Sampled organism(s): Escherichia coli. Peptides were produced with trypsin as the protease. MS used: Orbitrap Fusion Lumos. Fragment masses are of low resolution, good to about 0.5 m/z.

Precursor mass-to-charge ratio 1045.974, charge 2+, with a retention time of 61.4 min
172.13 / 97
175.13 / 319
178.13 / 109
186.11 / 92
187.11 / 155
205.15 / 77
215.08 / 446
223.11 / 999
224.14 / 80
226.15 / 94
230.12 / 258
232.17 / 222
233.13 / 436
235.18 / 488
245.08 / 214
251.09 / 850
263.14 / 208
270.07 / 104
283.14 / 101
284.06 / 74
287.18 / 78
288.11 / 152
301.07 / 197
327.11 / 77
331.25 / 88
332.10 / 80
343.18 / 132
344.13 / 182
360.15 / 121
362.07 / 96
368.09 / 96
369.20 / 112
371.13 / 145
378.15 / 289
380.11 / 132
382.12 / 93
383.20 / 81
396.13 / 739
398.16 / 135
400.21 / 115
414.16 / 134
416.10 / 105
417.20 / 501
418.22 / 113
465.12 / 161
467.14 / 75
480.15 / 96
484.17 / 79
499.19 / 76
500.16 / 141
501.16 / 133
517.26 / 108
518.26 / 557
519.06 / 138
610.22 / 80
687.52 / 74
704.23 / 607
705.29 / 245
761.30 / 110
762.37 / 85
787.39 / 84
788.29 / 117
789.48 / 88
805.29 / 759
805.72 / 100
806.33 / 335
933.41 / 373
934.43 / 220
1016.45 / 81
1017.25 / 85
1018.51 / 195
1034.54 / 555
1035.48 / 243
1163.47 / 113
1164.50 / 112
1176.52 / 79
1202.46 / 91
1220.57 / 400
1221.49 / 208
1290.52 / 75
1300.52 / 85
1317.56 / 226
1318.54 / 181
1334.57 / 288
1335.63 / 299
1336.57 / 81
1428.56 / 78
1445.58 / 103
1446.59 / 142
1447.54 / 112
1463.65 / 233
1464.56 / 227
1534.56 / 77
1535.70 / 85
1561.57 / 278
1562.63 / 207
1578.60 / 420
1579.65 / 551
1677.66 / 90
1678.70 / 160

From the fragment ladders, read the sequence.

The neutral mass of the precursor (m/z 1045.974, 2+) is 2089.933 Da.

The y series goes from the C-terminus, and its starting value is water plus a proton (19.018):
y1 175.13: +156.11 = R
y2 232.17: +57.04 = G
y3 360.15: +127.98 = K/Q
y4 417.20: +57.05 = G
y5 518.26: +101.06 = T
y6 704.23: +185.97 = W
y7 805.29: +101.06 = T
y8 933.41: +128.12 = K/Q
y9 1034.54: +101.13 = T
y10 1163.47: +128.93 = E
y11 1220.57: +57.10 = G
y12 1334.57: +114.00 = N
y13 1463.65: +129.08 = E
y14 1578.60: +114.95 = D
y15 1677.66: +99.06 = V
Gap from the last y ion to MH+: 413.28 = an unassigned stretch

For the b series, read from the N-terminus and start from a proton (1.007):
b2 251.09: +250.08 = a mass that would fit H + L/I, or S + Y
b3 414.16: +163.07 = Y

What the steps support is {250.08}YVDENGET(K/Q)TWTG(K/Q)GR; they leave the rest open.

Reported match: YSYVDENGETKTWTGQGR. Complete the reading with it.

250.08: YS, 250.095 by calculation
Peptide mass: 2089.934 Da (calculated).

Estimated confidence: 0.99
Peak annotations:
175.13 y1
232.17 y2
360.15 y3
417.20 y4
518.26 y5
704.23 y6
805.29 y7
933.41 y8
1034.54 y9
1163.47 y10
1220.57 y11
1334.57 y12
1463.65 y13
1578.60 y14
1677.66 y15
251.09 b2
414.16 b3
215.08 y2-NH3
343.18 y3-NH3
400.21 y4-NH3
788.29 y7-NH3
1016.45 y9-H2O
1317.56 y12-NH3
1446.59 y13-NH3
233.13 b2-H2O
396.13 b3-H2O
610.22 b5-H2O
223.11 a2
787.39 y7-H2O or b13^2+
418.22 y4 13C
705.29 y6 13C
934.43 y8 13C
1035.48 y9 13C
1221.49 y11 13C
1318.54 y12-NH3 13C
1335.63 y12 13C
1447.54 y13-NH3 13C
1464.56 y13 13C